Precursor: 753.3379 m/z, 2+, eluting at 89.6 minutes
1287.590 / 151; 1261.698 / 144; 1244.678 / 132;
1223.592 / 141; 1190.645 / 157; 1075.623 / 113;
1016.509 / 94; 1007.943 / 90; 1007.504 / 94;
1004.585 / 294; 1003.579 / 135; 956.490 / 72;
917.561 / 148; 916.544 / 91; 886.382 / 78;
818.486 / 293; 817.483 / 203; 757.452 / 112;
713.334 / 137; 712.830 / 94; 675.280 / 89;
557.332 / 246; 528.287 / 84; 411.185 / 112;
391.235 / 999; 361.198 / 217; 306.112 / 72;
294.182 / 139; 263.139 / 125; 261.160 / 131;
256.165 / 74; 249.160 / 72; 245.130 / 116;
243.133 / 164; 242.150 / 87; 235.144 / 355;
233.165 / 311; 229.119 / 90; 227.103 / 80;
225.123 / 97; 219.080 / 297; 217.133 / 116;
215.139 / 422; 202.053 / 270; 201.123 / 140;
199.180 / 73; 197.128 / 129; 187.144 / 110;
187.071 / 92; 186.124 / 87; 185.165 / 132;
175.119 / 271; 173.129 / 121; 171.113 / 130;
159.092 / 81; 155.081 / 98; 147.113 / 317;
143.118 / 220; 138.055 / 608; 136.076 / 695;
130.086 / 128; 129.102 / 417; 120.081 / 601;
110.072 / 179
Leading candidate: SMSEDM(ox)GFTIPFK
Est. probability: 0.99
Formula: C66H100N14O22S2
Calculated monoisotopic mass: 1504.6578 Da
Error: +2.3 ppm
Intensity explained: 27%
Cleavages seen: 6 of 12
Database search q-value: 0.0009
Neutral mass: 1504.661 Da
Stretches of unproven order: S1-M2, E4-D5, M6-I10
Marked peaks: 120.081: immonium F, 129.102: y1-H2O, 130.086: y1-NH3, 147.113: y1, 219.080: b2, 294.182: y2, 306.112: b3, 391.235: y3, 956.490: y8, 1223.592: y11-CH4SO, 1287.590: y11

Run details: The protease here was trypsin.